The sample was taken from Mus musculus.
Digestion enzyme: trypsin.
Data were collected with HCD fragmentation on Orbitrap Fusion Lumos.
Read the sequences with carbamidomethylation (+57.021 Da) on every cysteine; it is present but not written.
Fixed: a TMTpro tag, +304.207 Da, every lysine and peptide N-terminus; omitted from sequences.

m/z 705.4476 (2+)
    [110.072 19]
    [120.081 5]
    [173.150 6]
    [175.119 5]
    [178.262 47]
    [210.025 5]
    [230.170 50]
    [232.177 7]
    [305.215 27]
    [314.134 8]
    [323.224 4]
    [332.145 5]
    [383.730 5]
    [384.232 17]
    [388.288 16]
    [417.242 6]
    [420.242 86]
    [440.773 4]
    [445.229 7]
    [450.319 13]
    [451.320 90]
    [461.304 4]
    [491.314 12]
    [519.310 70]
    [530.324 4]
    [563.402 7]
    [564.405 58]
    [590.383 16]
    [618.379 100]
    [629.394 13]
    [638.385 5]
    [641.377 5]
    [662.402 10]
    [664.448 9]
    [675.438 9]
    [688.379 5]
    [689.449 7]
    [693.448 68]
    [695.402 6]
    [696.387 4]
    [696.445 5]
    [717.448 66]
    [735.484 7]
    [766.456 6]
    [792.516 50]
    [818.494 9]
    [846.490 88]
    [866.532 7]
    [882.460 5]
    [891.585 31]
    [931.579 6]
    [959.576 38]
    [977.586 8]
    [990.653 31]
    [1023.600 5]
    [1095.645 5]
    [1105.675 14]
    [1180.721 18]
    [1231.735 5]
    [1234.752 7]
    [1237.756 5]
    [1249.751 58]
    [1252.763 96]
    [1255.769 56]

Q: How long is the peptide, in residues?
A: A total of 7 residues.

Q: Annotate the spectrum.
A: cleaved tag (305.22), b1 (420.24), y1 (451.32), a2 (491.31), b2 (519.31), y2 (564.41), a3 (590.38), b3 (618.38), y3-H2O (675.44), a4 (689.45), y3 (693.45), parent-H2O^2 (696.45), b4 (717.45), y4 (792.52), a5 (818.49), b5 (846.49), y5 (891.59), a6 (931.58), b6 (959.58), y6 (990.65)

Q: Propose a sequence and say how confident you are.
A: {"DVVVELK": 0.99}